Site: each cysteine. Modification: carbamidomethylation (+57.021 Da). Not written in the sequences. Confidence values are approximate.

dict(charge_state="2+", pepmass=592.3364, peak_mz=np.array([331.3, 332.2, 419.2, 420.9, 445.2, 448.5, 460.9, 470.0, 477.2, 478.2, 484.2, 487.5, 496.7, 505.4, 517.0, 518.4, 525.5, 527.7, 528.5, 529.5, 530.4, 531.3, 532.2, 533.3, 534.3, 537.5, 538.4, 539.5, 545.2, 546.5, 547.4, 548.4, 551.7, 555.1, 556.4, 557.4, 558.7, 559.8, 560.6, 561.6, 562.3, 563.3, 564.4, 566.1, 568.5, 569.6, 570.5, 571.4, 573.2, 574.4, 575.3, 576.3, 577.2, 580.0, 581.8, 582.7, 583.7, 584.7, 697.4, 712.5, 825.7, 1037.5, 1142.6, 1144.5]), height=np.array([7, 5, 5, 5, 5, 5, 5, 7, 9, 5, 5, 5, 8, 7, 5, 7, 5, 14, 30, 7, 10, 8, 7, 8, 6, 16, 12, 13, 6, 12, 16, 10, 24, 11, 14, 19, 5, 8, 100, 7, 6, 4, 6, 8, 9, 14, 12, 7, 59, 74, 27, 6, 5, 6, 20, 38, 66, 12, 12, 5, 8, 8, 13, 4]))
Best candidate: no confident match

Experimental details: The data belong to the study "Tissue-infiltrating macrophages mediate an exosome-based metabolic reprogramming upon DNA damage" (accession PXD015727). Organism(s): Mus musculus. Conditions of this sample: run type: fraction series; material: bone marrow-derived macrophage conditioned medium; medium: serum-free medium; time: 24 hours culture; extract: SDS-PAGE gel slices, in-gel trypsin digest. Peptides were generated by digestion with trypsin. Analysis was carried out on LTQ Orbitrap. Expect fragment mass errors of up to 0.5 m/z.